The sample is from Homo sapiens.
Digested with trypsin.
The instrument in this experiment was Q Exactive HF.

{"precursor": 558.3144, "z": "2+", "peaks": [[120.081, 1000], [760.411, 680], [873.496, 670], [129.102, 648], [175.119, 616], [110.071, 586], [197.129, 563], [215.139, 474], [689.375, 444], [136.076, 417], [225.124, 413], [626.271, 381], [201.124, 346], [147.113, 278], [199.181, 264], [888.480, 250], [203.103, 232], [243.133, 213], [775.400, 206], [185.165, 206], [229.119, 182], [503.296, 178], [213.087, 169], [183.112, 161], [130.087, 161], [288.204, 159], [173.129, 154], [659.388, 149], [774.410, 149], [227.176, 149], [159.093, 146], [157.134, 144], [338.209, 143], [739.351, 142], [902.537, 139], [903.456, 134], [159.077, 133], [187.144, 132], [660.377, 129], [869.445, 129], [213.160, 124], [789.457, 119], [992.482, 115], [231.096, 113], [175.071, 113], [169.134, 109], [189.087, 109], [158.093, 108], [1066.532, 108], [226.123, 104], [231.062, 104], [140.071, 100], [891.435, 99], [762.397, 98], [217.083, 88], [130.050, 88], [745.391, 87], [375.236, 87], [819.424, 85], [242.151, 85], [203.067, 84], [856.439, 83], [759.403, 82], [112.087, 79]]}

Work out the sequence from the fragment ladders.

The neutral mass of the precursor (m/z 558.3144, 2+) is 1114.614 Da.

The y-ion series, read from the C-terminus, with a start of 19.018 (water plus a proton):
y1 175.119: +156.101 = R
y2 288.204: +113.085 = L/I
y3 375.236: +87.032 = S
y4 503.296: +128.060 = Q
y5 689.375: +186.079 = W
y6 760.411: +71.036 = A
y7 873.496: +113.085 = L/I
What remains between the final y ion and the whole peptide (MH+)? 242.13 = maybe E + L/I, or K + N; order not shown

The b ions, taken from the N-terminus, build up from a proton (1.007):
b1 130.050: +129.043 = maybe E
b2 243.133: +113.083 = L/I

What the steps support is (129.043 Da)LLAWQSLR; they leave the rest open. L is written for L/I.

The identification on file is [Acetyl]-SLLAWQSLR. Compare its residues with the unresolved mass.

The gap of 129.043 is [Acetyl]-S, calculated 129.043.
Its calculated mass is 1114.613 Da, and the precursor gives 1114.614.

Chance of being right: 0.85
Fragment ions: y6 (760.41); y7 (873.50); y1 (175.12); a2 (215.14); y5 (689.38); b2-H2O (225.12); b2 (243.13); y4 (503.30); y2 (288.20); immonium W (159.09); b3-H2O (338.21); y1-NH3 (158.09); b1 (130.05); y3 (375.24); immonium R-NH3 (112.09)